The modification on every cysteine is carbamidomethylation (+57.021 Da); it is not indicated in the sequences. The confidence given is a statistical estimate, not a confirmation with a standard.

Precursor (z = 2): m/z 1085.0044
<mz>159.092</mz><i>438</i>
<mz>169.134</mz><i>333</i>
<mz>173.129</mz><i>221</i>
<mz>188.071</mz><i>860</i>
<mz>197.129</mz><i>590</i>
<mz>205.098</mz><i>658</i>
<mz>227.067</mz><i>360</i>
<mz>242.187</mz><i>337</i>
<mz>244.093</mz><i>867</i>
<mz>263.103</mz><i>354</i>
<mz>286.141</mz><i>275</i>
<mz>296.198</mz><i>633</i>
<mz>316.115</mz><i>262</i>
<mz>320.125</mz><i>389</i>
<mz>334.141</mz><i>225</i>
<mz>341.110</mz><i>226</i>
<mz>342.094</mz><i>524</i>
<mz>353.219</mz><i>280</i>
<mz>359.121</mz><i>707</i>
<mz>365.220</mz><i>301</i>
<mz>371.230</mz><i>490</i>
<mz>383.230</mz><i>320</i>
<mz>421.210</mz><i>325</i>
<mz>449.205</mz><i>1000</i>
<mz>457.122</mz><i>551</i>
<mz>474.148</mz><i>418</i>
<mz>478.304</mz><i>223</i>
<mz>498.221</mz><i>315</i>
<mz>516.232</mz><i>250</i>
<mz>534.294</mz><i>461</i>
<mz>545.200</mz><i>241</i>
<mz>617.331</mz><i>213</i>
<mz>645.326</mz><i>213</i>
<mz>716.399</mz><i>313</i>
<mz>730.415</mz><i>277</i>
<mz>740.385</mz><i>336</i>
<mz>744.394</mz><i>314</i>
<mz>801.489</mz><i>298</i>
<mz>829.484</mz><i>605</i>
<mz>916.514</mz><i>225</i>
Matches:
1. IKEYPVVSIEDAFDQDDW	strong
PTMs: none | Precursor error: -0.3 ppm | Explained intensity: 47% | Bonds covered: 8 of 17 | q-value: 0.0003 | Precursor neutral mass: 2167.994 Da
Matched peaks: 359.12 [internal-DQD], 205.10 [y1], 296.20 [internal-PVV], 829.48 [b7], 371.23 [b3], 534.29 [b4], 159.09 [imm W], 474.15 [internal-DQDD], 320.13 [y2], 242.19 [b2], 421.21 [internal-KEY], 383.23 [internal-PVVS], 801.49 [a7], 353.22 [b3-H2O], 730.42 [b6], 316.12 [internal-EDA], 545.20 [y4-H2O], 916.51 [b8], 334.14 [internal-DAF]

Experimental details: Material from Caenorhabditis elegans was analysed. The study asks whether the disordered C-terminal domain of the synaptonemal complex protein SYP-4 carries phosphorylation sites that regulate meiotic crossovers in C. elegans. HA-tagged SYP-4 was immunoprecipitated from meiotic nuclei of synchronised young adults (three biological replicates; two trypsin-digested, one chymotrypsin-digested) and analysed for phosphosites. There are no treatment or genotype comparisons. Recorded for this sample: strain: syp-4::ha(ie29); gfp::cosa-1(meIs8); genotype: HA-tagged SYP-4, GFP-tagged COSA-1; material: meiotic nuclei from germline; time: young adult (48 hours after L1); medium: peptone-enriched nematode growth medium with E. coli OP50; treatment: bait: anti-HA antibody (SYP-4::HA); extract: anti-HA immunoprecipitation, in-gel digestion. Proteins were subjected to digestion with chymotrypsin.